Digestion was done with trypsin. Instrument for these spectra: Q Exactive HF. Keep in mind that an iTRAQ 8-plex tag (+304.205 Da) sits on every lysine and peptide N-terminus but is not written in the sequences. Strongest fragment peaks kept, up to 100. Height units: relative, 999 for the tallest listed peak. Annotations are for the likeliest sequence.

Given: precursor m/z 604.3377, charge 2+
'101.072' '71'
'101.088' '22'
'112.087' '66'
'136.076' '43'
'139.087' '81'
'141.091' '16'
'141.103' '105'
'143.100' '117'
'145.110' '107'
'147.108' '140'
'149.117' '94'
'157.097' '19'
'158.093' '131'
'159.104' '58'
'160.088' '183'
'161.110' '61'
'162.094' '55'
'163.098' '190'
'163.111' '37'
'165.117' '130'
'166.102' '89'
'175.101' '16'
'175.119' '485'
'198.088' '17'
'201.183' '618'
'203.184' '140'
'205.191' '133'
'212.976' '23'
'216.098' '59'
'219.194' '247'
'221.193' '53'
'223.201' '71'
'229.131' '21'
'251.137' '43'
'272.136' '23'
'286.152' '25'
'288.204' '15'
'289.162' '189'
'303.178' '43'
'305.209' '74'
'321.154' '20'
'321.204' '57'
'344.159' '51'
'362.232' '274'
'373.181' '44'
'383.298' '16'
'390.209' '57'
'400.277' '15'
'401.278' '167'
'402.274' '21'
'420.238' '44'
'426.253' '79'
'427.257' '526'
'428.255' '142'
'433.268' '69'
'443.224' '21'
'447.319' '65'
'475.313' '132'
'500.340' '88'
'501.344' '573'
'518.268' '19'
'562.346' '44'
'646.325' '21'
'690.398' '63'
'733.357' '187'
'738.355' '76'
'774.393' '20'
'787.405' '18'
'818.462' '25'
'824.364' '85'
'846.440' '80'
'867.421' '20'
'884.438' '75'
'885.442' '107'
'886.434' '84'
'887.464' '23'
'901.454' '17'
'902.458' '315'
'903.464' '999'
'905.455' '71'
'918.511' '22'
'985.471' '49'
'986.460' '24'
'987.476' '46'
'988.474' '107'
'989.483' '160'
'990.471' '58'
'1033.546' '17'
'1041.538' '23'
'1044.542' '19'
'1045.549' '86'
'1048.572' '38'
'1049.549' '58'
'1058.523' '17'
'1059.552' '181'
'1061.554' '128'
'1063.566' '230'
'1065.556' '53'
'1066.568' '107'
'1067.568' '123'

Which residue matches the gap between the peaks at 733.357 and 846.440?
The interval measures 113.083 and matches leucine or isoleucine (L/I), residue mass 113.084.

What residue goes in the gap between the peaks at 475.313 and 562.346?
It works out to 87.033, which fits serine (S) (residue mass 87.032).

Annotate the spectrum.
175.12: y1, 303.18: y3, 390.21: y4, 518.27: y5, 646.33: y6, 733.36: y7, 846.44: y8, 362.23: b1, 475.31: b2, 562.35: b3, 690.40: b4, 818.46: b5, 1033.55: b8, 158.09: y1-NH3, 229.13: y2-NH3, 286.15: y3-NH3, 373.18: y4-NH3, 447.32: a2, 101.07: imm(Q), 112.09: imm(R-NH3), 305.21: tag ion

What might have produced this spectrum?
GISQQSGAR
Confidence: 0.99

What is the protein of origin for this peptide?
Far upstream element (FUSE) binding protein 1 (A0A3Q1GFN6), residues 420 to 428 (not unique: other genes encoding it, 2).

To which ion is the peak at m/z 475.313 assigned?
The ion b2 gives the peak at m/z 475.313; it corresponds to the first 2 residues (GI), charge 1+.